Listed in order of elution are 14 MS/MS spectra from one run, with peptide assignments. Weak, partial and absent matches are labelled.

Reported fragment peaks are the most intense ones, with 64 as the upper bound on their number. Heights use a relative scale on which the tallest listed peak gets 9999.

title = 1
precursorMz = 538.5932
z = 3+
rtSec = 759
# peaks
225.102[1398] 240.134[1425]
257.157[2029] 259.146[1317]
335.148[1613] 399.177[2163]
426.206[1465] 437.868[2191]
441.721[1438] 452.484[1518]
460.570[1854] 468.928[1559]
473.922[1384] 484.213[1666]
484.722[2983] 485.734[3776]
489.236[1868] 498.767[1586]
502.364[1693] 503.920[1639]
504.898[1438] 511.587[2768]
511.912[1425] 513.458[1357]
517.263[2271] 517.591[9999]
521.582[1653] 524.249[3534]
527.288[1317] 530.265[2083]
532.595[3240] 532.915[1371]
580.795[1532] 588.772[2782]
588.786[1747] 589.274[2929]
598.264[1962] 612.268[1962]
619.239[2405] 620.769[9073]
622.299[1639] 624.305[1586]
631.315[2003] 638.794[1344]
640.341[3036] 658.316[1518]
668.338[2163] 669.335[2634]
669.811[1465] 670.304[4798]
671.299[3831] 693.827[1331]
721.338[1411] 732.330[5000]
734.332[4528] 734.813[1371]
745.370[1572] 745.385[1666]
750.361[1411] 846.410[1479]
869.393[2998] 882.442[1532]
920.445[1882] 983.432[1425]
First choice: [+57.0215]-RM[+15.9949]EELHNQEVQK
Chance of being right: 60%
Runners-up: RM[+15.9949]EE[+57.0215]LHNQEVQK (prob. 5%); RM[+15.9949]E[+57.0215]ELHNQEVQK (prob. 5%)
Too few site-determining ions to place the modification firmly.
Assignments for the leading candidate: 426.206: b3-CH4SO | 441.721: y7 2+ | 517.263: precursor-CH4SO 3+ | 532.595: precursor-H2O 3+ | 532.915: precursor-NH3 3+ | 619.239: b4 | 620.769: b9 2+ | 670.304: b10 2+ | 732.330: b5 | 734.332: b11 2+ | 745.385: y6 | 869.393: b6 | 882.442: y7 | 983.432: b7

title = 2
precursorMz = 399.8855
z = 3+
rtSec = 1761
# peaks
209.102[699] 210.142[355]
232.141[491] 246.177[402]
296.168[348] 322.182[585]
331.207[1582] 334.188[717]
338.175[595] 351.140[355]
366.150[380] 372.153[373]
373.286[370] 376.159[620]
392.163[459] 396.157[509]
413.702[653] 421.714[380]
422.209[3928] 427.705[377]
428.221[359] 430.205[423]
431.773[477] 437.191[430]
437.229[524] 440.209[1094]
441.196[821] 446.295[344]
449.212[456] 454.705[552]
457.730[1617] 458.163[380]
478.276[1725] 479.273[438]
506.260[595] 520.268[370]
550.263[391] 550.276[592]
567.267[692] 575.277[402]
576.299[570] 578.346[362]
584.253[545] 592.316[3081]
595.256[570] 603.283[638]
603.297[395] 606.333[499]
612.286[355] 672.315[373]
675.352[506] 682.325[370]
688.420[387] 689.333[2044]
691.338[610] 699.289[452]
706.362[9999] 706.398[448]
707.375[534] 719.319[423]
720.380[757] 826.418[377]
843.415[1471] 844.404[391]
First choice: [+57.0215]-ILAHNNFVGR
Chance of being right: 70%
Runners-up: none found
Assignments: 209.102: internal AH | 232.141: y2 | 331.207: y3 | 366.150: internal HNN | 376.159: internal NNF | 413.702: y7-NH3 2+ | 422.209: y7 2+ | 449.212: y8-NH3 2+ | 457.730: y8 2+ | 478.276: y4 | 592.316: y5 | 606.333: b5 | 689.333: y6-NH3 | 706.362: y6 | 720.380: b6 | 843.415: y7

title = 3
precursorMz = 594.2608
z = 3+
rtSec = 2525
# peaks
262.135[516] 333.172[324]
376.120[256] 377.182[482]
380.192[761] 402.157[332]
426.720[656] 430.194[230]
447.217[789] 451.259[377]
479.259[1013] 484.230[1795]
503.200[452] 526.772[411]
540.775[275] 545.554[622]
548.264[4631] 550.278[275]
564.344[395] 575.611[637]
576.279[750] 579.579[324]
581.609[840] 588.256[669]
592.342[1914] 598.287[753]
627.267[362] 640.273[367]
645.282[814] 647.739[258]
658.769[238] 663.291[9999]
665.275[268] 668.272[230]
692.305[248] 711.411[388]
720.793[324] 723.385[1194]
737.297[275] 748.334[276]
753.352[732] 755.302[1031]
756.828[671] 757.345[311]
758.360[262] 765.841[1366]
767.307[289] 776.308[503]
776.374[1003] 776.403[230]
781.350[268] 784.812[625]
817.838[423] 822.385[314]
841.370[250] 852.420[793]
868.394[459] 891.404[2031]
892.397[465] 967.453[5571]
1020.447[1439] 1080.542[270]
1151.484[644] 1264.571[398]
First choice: VIEHIMEDLDTNADK with a calcium ion in place of two protons (+37.947 Da); the site is not settled
Chance of being right: 90%
Runners-up: none found
Source protein: Protein S100-A9 (S100A9, P06702)
Assignments: 262.135: y2 | 333.172: y3 | 380.192: internal IEH | 402.157: internal TNAD | 426.720: b7 2+ | 430.194: y4-NH3 | 447.217: y4 | 479.259: b4 | 484.230: b8 2+ | 540.775: b9 2+ | 548.264: y5 | 588.256: precursor-H2O 3+ | 592.342: b5 | 658.769: b11-H2O 2+ | 723.385: b6 | 776.308: y13-NH3 2+ | 784.812: y13 2+ | 817.838: b14 2+ | 841.370: y14 2+ | 852.420: b7 | 967.453: b8 | 1080.542: b9

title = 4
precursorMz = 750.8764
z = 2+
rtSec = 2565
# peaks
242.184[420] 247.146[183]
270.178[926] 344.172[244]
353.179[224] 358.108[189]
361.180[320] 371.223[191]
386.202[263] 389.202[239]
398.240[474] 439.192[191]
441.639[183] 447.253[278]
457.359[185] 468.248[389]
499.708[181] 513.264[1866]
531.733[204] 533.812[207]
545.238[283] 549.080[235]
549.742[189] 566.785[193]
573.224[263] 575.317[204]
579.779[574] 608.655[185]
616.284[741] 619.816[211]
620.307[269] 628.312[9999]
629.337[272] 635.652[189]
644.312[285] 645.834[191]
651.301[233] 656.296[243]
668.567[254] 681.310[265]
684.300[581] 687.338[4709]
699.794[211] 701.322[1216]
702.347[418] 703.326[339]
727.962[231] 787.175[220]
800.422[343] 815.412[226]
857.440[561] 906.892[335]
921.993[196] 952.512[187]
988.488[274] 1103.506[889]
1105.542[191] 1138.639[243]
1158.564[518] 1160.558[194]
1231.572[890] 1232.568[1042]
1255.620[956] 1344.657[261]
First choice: [+57.0215]-VLQDMGLPTGAEGR
Chance of being right: 90%
Runners-up: none found
Monoisotopic mass: 1499.7402 Da | Error: -1.3 ppm | Source protein: Interleukin enhancer-binding factor 3 (ILF3, Q12906) | Order not fixed by the main ion series: P8-A11, E12-R14
Assignments: 242.184: a2 | 270.178: b2 | 344.172: y7 2+ | 361.180: y3 | 398.240: b3 | 513.264: b4 | 616.284: y12 2+ | 644.312: b5 | 684.300: b6-NH3 | 687.338: y7 | 701.322: b6 | 800.422: y8 | 857.440: y9 | 988.488: y10 | 1103.506: y11 | 1231.572: y12 | 1232.568: y12 13C | 1344.657: y13

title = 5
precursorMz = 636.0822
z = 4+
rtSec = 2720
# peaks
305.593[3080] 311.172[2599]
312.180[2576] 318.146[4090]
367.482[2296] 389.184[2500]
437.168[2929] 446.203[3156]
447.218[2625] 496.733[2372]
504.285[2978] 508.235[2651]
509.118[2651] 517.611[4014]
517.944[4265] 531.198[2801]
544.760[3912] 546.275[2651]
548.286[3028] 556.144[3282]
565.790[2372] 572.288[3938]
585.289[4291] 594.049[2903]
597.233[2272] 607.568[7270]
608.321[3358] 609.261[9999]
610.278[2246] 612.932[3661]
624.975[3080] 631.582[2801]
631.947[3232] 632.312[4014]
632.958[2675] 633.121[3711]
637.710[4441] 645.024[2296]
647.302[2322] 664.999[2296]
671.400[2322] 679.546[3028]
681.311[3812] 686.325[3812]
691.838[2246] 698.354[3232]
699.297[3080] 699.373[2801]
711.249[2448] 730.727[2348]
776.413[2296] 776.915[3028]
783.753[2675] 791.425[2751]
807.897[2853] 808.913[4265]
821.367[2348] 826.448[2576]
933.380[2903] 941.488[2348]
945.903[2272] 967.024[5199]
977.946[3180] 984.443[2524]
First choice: [+57.0215]-PYQYPALTPEQKKELSDIAHR
Chance of being right: 35%
Runners-up: none found
Assignments: 312.180: y2 | 318.146: b2 | 389.184: internal QYP | 446.203: b3 | 517.611: y13 3+ | 517.944: y13 3+ 13C | 609.261: b4 | 631.582: precursor-H2O 4+ | 645.024: y17 3+ | 698.354: y6 | 699.373: y18 3+ | 826.448: y14 2+ | 967.024: y17 2+

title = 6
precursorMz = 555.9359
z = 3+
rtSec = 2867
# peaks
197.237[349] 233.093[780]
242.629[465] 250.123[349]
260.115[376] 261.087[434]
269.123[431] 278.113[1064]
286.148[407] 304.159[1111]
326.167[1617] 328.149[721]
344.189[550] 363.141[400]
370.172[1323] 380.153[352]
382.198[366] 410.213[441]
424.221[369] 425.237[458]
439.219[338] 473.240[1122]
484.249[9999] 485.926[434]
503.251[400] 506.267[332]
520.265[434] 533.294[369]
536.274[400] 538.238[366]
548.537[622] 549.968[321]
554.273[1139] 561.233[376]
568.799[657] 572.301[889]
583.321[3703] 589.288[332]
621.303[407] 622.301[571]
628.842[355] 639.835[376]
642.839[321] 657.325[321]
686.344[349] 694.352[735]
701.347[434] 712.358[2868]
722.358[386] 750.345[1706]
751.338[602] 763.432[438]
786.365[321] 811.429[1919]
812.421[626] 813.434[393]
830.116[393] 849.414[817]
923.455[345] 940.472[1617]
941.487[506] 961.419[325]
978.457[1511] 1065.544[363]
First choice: YNFPVEVEVPM[+57.0215]ER
Chance of being right: 65%
Runners-up: none found
Assignments: 261.087: b2-NH3 | 278.113: b2 | 286.148: y2-H2O | 304.159: y2 | 621.303: b5 | 750.345: b6 | 849.414: b7 | 978.457: b8

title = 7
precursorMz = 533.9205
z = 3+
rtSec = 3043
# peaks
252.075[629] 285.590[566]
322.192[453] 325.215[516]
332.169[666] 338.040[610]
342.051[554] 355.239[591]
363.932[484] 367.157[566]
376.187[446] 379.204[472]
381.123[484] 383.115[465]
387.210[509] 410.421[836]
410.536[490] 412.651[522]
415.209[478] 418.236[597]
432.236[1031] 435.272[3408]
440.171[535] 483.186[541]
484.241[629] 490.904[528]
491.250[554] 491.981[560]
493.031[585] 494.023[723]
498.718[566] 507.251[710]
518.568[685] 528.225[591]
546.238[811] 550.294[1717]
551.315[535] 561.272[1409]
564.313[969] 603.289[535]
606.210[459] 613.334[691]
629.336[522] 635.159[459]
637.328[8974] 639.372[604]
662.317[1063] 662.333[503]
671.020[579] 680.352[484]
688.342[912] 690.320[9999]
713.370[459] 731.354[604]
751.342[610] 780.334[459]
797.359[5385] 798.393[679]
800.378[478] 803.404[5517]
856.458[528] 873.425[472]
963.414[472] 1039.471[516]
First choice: [+57.0215]-ARFEELC[+57.0215]SDLFR
Chance of being right: 70%
Runners-up: none found
Assignments: 322.192: y2 | 376.187: internal DLF | 415.209: b3-NH3 | 432.236: b3 | 435.272: y3 | 550.294: y4 | 561.272: b4 | 637.328: y5 | 690.320: b5 | 780.334: y6-NH3 | 797.359: y6 | 800.378: precursor 2+ | 803.404: b6 | 1039.471: y8

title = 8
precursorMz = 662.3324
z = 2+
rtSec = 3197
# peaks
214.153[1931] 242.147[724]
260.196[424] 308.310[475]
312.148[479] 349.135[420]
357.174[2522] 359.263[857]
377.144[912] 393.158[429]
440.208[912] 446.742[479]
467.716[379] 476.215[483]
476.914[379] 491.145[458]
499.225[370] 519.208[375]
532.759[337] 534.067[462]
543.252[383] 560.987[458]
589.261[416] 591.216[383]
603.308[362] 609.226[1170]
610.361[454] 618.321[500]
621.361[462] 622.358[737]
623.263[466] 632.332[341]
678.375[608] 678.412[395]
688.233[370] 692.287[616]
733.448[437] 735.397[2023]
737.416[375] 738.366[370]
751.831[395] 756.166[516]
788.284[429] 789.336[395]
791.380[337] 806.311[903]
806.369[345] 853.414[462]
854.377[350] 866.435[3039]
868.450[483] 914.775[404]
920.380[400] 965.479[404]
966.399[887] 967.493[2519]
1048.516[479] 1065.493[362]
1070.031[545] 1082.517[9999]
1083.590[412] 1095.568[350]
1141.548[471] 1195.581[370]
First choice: [+57.0215]-ALDTMNFDVIK
Chance of being right: 85%
Runners-up: none found
Monoisotopic mass: 1322.6540 Da | Error: -2.9 ppm | Order not fixed by the main ion series: F7-D8, I10-K11
Assignments: 214.153: a2 | 242.147: b2 | 260.196: y2 | 357.174: b3 | 359.263: y3 | 377.144: internal NFD | 393.158: internal MNF | 440.208: b4-H2O | 532.759: y9-H2O 2+ | 589.261: b5 | 621.361: y5 | 735.397: y6 | 866.435: y7 | 967.493: y8 | 1065.493: y9-NH3 | 1082.517: y9 | 1195.581: y10

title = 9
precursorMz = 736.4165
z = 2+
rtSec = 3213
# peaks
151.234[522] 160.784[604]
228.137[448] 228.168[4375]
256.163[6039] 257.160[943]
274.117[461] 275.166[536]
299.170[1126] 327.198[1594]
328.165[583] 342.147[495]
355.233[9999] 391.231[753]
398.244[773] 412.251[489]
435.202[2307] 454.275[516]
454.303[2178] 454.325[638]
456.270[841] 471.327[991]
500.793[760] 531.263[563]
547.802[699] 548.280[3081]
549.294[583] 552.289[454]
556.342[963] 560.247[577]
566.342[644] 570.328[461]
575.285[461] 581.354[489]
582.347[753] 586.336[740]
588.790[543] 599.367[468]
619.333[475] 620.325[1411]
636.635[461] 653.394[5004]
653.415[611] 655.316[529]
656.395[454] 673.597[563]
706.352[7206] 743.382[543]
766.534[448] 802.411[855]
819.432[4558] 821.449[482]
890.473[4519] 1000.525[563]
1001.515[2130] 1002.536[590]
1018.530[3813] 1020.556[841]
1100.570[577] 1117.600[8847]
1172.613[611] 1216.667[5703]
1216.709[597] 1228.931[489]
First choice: [+57.0215]-VVVVQAISALC[+57.0215]QK
Chance of being right: 70%
Runners-up: none found
Assignments: 228.168: a2 | 256.163: b2 | 257.160: y2-H2O | 299.170: internal VQA | 355.233: b3 | 412.251: internal VQAI | 435.202: y3 | 454.303: b4 | 531.263: y4-NH3 | 548.280: y4 | 653.394: b6 | 706.352: y6 | 802.411: y7-NH3 | 819.432: y7 | 890.473: y8 | 1000.525: y9-H2O | 1001.515: y9-NH3 | 1018.530: y9 | 1100.570: y10-NH3 | 1117.600: y10 | 1216.667: y11

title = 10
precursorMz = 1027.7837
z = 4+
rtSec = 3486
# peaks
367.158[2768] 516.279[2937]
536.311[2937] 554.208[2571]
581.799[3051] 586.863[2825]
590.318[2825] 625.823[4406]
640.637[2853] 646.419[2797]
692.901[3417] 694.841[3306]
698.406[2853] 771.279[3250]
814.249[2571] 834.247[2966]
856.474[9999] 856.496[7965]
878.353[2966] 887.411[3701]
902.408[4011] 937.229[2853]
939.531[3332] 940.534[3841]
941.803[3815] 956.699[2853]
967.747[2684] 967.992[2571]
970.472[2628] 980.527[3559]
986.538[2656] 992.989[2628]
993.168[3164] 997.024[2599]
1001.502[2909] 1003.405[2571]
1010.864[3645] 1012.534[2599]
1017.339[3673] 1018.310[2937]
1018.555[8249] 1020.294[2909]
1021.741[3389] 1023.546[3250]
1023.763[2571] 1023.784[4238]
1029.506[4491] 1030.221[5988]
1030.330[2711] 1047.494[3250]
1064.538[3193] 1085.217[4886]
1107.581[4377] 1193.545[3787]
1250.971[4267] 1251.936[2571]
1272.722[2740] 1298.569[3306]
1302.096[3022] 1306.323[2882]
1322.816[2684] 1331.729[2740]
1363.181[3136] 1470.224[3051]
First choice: none found

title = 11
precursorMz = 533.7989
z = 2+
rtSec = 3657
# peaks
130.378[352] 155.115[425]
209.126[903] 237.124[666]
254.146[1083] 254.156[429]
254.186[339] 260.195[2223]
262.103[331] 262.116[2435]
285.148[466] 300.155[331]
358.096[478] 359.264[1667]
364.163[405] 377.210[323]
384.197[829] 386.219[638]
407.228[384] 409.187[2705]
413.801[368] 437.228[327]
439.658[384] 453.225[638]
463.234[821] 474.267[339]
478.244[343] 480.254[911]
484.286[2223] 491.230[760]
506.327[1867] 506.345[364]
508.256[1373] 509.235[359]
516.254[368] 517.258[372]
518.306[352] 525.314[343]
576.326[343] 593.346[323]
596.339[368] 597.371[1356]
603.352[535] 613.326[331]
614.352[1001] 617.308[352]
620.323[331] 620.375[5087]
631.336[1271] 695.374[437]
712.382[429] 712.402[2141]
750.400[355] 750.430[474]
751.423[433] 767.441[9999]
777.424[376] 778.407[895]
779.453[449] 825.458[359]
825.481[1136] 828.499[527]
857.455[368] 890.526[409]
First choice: [+57.0215]-EIFNFVLK
Chance of being right: 75%
Runners-up: none found
Assignments: 260.195: y2 | 300.155: b2 | 359.264: y3 | 409.187: internal FNF | 474.267: internal NFVL | 506.327: y4 | 508.256: internal FNFV | 603.352: y5-NH3 | 620.375: y5 | 767.441: y6

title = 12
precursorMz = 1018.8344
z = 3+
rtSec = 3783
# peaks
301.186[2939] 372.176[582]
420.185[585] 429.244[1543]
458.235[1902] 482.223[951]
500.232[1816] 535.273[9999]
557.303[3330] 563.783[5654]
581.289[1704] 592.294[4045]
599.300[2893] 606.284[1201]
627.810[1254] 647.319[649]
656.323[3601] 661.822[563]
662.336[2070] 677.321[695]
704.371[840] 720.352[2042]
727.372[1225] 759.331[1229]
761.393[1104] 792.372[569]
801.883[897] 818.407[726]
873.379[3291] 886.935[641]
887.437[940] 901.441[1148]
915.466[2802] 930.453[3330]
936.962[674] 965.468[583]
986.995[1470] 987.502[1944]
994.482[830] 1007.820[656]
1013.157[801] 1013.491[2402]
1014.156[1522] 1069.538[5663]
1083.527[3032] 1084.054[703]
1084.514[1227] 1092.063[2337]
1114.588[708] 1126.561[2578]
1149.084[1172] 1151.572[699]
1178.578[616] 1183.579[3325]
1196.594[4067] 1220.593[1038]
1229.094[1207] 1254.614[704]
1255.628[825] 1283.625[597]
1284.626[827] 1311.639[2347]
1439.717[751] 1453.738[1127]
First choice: QEELQQLEQQRRQQEELLAEENQR at M+2
Chance of being right: 35%
Runners-up: QEELQQ[+0.9840]LEQQRRQQEELLAEENQR at M+1 (prob. 10%); QEELQ[+0.9840]QLEQQRRQQEELLAEENQR at M+1 (prob. 5%)
Either deamidation, or the instrument picked a heavier isotope.
Assignments for the leading candidate: 482.223: b4-H2O | 500.232: b4 | 1083.527: y9-H2O | 1084.514: y9-NH3 | 1149.084: y18 2+ | 1254.614: b10 | 1255.628: b10 13C | 1439.717: b23 2+ | 1453.738: y23-H2O 2+

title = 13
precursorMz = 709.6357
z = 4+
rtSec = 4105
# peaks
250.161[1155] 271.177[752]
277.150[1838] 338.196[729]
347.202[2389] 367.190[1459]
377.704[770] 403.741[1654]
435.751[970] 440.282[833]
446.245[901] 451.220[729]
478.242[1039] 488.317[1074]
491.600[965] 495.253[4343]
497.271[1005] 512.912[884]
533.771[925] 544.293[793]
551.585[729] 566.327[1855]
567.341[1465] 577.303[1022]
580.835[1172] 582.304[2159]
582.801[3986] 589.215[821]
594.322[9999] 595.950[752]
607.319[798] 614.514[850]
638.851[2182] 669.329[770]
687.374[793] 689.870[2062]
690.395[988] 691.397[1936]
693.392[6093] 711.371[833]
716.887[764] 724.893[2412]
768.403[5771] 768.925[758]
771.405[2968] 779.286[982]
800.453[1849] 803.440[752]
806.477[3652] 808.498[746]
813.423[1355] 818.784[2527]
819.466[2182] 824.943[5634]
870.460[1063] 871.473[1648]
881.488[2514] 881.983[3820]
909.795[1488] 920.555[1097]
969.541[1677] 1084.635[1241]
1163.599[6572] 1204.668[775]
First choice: not identified

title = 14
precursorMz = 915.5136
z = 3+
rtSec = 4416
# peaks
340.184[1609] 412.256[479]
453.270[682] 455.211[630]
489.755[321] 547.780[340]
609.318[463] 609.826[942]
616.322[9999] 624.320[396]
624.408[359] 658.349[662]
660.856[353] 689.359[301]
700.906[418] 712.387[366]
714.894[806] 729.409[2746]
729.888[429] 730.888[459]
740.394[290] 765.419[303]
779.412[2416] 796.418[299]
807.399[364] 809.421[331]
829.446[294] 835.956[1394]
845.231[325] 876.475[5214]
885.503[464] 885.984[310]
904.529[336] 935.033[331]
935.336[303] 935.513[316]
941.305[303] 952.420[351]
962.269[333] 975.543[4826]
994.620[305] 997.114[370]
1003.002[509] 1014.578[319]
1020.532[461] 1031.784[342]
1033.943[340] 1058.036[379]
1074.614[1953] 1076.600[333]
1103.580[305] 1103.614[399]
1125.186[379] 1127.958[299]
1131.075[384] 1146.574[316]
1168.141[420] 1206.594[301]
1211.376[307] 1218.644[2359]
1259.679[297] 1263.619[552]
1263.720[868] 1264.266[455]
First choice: AQLVVIAH[+57.0215]DVDPIELVVFLPALC[+57.0215]R
Chance of being right: 60%
Runners-up: AQLVVIAHD[+57.0215]VDPIELVVFLPALC[+57.0215]R (prob. 10%)
Too few site-determining ions to place the modification firmly.
Assignments for the leading candidate: 340.184: internal PIE | 412.256: b4 | 453.270: internal PIEL | 455.211: internal DPIE | 609.826: b11 2+ | 616.322: y5 | 624.408: b6 | 658.349: b12 2+ | 712.387: y6-NH3 | 714.894: b13 2+ | 729.409: y6 | 779.412: b14 2+ | 835.956: b15 2+ | 876.475: y7 | 885.503: b16 2+ | 935.033: b17 2+ | 975.543: y8 | 1074.614: y9 | 1103.614: b10 | 1218.644: b11

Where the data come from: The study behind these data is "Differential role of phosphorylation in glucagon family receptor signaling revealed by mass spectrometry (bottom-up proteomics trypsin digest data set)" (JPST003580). Sample origin: Homo sapiens. The sample: strain: FreeStyle 293-F; material: cells; treatment: vehicle (DMSO); time: 10 min. Cleaved with trypsin.